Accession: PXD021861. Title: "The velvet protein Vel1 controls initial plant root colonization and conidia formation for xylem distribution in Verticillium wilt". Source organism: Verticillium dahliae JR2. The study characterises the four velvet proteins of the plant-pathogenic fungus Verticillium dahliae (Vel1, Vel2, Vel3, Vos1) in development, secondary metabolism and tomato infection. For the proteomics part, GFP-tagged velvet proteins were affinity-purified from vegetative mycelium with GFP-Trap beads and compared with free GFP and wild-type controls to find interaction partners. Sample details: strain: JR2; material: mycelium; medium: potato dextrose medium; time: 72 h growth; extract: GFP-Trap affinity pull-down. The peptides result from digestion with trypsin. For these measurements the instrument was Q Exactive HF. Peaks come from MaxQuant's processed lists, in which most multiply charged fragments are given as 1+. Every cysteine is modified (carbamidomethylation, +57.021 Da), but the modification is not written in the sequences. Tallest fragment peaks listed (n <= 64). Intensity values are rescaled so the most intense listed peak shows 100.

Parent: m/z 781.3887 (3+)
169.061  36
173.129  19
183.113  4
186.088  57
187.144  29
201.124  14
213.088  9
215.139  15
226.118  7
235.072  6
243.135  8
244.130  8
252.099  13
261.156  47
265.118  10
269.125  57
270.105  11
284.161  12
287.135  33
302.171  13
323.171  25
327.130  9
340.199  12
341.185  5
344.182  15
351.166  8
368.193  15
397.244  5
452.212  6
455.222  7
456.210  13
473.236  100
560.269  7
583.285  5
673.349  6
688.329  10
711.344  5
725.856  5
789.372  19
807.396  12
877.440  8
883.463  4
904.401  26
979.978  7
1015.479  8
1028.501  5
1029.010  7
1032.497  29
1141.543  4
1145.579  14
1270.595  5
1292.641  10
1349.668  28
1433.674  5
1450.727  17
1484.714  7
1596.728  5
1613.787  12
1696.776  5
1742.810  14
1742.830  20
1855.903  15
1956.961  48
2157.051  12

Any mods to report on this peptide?
None to report.

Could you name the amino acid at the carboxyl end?
Lysine (K).

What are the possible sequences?
GQTVTIEYTGFLKDTSQPDNK
Est. probability: 0.99

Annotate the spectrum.
b(2)-NH3	169.061
internal-TV-CO	173.129
internal-TV-H2O	183.113
b(2)	186.088
internal-TI-CO	187.144
internal-TV	201.124
internal-PD	213.088
internal-TI	215.139
internal-QP	226.118
internal-IE	243.135
y(2)-NH3	244.130
y(2)	261.156
internal-YT	265.118
b(3)-H2O	269.125
b(3)-NH3	270.105
internal-TVT-H2O	284.161
b(3)	287.135
internal-TVT	302.171
internal-PDN	327.130
internal-TIE	344.182
b(4)-H2O	368.193
y(4)-H2O	455.222
y(4)-NH3	456.210
y(4)	473.236
y(5)-H2O	583.285
y(6)	688.329
y(13) 2+	725.856
y(7)	789.372
y(14) 2+	807.396
y(8)	904.401
y(9)-NH3	1015.479
y(18) 2+	1028.501
y(18) 2+ isotope	1029.010
y(9)	1032.497
y(10)	1145.579
y(11)	1292.641
y(12)	1349.668
y(13)-NH3	1433.674
y(13)	1450.727
y(14)	1613.787
y(15)	1742.830
y(16)	1855.903
y(17)	1956.961
y(19)	2157.051

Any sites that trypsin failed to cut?
1, located after K13.

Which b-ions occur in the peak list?
b2 and b3.

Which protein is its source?
peptidylprolyl isomerase (VDGE_00423, A0A444S8M8), residues 55 to 75; number of other genes with the same peptide: 1.